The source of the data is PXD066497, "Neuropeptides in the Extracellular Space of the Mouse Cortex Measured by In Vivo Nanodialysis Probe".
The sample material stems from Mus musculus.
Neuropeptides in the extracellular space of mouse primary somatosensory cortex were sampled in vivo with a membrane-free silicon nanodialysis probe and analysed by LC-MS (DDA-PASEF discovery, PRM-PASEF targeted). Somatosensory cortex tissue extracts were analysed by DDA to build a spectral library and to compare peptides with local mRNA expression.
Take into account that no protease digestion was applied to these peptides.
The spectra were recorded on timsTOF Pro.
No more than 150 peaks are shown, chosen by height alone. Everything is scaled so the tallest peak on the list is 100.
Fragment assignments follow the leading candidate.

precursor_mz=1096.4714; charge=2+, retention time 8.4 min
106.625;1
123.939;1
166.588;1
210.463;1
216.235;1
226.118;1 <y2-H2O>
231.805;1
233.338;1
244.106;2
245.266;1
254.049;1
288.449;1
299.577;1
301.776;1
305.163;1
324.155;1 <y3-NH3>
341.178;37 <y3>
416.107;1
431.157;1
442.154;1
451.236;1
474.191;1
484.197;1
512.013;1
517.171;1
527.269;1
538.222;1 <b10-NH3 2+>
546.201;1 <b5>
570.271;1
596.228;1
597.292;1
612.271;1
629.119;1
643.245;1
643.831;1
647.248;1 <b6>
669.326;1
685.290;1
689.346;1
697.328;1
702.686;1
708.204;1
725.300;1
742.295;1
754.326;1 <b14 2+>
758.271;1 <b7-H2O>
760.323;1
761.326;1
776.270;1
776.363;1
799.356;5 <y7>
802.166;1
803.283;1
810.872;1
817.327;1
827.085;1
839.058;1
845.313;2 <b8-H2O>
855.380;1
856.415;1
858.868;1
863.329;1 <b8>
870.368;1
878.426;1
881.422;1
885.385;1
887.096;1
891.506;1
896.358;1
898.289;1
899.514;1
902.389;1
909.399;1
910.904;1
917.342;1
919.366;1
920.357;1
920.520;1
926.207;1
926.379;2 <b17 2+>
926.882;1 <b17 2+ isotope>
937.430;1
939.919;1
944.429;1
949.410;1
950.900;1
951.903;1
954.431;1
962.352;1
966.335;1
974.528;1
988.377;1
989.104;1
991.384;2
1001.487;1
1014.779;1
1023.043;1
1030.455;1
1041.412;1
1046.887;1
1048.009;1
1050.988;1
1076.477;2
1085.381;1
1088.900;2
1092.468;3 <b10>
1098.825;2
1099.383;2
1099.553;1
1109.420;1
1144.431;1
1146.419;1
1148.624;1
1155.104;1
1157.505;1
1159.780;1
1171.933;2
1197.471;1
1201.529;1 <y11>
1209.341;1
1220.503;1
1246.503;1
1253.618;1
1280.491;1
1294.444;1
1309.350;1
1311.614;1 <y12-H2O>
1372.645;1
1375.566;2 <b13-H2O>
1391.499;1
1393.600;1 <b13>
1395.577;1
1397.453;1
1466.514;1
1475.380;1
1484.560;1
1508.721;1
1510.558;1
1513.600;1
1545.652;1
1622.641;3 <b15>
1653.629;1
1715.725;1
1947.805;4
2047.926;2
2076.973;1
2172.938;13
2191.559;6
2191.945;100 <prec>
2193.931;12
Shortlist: {"LSDDDTESKTSDVNDTQPPQ": "90%"}
Modified residues: none
Monoisotopic mass: 2190.9400 Da
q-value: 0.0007
From protein: Myosin-10 (Myh10, Q61879)
Position in protein: 1955-1974
Taxon: Mus musculus
Precursor neutral mass: 2190.928 Da
Stretches of unproven order: L1-D5, E7-S8, S11-V13, T16-Q17, P18-Q20